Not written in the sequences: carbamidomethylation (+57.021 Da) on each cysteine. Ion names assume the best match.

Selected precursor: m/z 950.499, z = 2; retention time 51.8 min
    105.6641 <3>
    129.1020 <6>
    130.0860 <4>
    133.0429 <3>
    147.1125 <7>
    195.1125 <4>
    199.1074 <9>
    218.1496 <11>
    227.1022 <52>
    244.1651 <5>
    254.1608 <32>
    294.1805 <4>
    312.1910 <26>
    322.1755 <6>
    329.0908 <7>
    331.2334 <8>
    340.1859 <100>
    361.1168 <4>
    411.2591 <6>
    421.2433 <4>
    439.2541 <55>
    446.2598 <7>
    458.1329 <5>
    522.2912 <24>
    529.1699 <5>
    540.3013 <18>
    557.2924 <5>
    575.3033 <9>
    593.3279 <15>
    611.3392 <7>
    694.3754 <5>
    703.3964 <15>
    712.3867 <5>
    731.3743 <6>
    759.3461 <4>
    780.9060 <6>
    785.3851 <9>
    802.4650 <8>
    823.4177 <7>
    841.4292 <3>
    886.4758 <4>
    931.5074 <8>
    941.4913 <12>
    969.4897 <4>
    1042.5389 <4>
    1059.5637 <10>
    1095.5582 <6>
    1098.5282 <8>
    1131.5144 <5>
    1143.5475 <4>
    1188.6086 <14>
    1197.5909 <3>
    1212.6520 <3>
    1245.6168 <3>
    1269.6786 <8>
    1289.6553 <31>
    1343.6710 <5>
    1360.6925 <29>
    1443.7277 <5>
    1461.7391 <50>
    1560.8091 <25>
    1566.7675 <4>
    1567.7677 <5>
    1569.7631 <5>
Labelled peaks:
  147.1125 y1+
  446.2598 y4+
  575.3033 y5+
  703.3964 y6+
  1059.5637 y10+
  1188.6086 y11+
  712.3867 b6+
  841.4292 b7+
  1197.5909 b11+
  129.1020 y1-H2O+
  130.0860 y1-NH3+
  557.2924 y5-H2O+
  1042.5389 y10-NH3+
  694.3754 b6-H2O+
  823.4177 b7-H2O+
  941.4913 precursor-H2O++
Peptide matches:
  EDLKLP[+15.9949]EGELGKEIEGK	very low
Observed mass: 1898.983 Da

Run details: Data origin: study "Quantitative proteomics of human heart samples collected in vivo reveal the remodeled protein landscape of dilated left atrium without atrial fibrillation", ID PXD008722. Biological source: Homo sapiens. Conditions of this sample: material: right atrium biopsy; clinical group: mitral valve regurgitation; fraction: 9. Proteins were subjected to digestion with trypsin. These are HCD spectra acquired on Q Exactive.